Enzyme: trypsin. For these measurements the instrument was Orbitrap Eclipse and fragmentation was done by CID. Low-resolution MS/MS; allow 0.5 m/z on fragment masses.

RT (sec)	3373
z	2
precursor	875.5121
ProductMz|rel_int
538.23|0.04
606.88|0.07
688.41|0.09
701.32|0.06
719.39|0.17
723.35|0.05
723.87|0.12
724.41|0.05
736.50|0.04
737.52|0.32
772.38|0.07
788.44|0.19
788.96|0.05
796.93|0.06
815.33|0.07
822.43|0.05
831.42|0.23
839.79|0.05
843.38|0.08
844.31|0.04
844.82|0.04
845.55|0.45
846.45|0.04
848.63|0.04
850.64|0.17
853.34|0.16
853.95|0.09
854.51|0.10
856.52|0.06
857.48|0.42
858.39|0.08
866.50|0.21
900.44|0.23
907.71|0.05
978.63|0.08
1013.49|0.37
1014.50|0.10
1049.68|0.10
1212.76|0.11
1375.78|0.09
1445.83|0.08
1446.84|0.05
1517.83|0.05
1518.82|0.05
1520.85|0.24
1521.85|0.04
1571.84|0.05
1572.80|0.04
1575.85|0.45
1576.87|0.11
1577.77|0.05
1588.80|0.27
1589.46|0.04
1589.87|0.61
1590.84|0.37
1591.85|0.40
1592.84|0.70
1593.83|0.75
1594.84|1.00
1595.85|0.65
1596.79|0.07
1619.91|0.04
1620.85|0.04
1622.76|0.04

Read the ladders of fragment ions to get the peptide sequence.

The precursor sits at m/z 875.5121 with charge 2+, so the neutral mass is 1749.010 Da.

y ions: C-terminus first, starting mass water plus a proton (19.018):
y 538.23: +519.21 = perhaps K(+304.21) + S (order unknown)
y 701.32: +163.09 = Y
y 772.38: +71.06 = A
y 843.38: +71.00 = A
y 900.44: +57.06 = G
y 1013.49: +113.05 = L/I
Gap between the last y ion and the whole peptide (MH+): 736.53 = K(+304.21) with the terminal +304.21

The b ions, taken from the N-terminus, build up from a proton (1.007):
b1 737.52: +736.51 = K(+304.21) with the terminal +304.21
b2 850.64: +113.12 = L/I
b3 907.71: +57.07 = G
b4 978.63: +70.92 = A
b5 1049.68: +71.05 = A
b6 1212.76: +163.08 = Y
b7 1375.78: +163.02 = Y
b8 1446.84: +71.06 = A
b9 1575.85: +129.01 = E
Subtract the last b ion from the whole peptide (MH+, less water): 156.16 = R

Match: (+304.21)-K(+304.21)LGAAYYAER, calculated mass 1749.007 Da. Note that the steps do not separate L from I.

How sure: near certain
Assigned peaks:
538.23,y4+
701.32,y5+
772.38,y6+
843.38,y7+
900.44,y8+
1013.49,y9+
737.52,b1+
850.64,b2+
907.71,b3+
978.63,b4+
1049.68,b5+
1212.76,b6+
606.88,b6++
1375.78,b7+
688.41,b7++
1446.84,b8+
723.87,b8++
1575.85,b9+
788.44,b9++
866.50,p-H2O++
844.31,y7+ isotope
1014.50,y9+ isotope
1576.87,b9+ isotope